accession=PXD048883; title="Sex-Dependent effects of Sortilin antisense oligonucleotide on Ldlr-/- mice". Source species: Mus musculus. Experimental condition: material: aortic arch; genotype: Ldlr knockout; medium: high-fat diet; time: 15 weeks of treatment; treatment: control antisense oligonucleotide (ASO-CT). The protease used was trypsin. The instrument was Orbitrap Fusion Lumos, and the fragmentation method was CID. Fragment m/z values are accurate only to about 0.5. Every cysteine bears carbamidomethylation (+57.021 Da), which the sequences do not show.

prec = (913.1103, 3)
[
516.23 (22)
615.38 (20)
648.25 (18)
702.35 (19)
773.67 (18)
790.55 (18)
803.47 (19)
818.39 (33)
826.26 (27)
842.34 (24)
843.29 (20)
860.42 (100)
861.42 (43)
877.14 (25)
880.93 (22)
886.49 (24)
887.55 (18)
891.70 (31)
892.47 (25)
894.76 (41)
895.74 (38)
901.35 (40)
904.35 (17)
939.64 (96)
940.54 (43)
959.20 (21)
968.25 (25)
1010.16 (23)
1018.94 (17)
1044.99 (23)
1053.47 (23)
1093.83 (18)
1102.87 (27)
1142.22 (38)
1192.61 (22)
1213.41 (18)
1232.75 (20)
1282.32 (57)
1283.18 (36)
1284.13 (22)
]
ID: M[+15.9949]GSENLN[+0.9840]GQLEEFLANIGTSVQNVR
Match probability: 65%
Also possible: M[+15.9949]GSEN[+0.9840]LNGQLEEFLANIGTSVQNVR [15%]; M[+15.9949]GSENLNGQ[+0.9840]LEEFLANIGTSVQNVR [5%]
These differ only in where the modification sits.
Protein: DCC-interacting protein 13-alpha (Appl1, Q8K3H0)
Residues: 213-237
Protein's organism: Mus musculus
Measured neutral mass: 2736.309 Da
Interpreted peaks (first sequence): 516.23 y4 | 615.38 y5 | 702.35 y6 | 803.47 y7 | 860.42 y8 | 648.25 b6 | 790.55 b14++ | 826.26 b15++ | 939.64 b17++ | 968.25 b18++ | 1018.94 b19++ | 1232.75 b23++ | 1282.32 b24++ | 886.49 y16-H2O++ | 959.20 b18-H2O++ or y17++ | 861.42 y8 iso1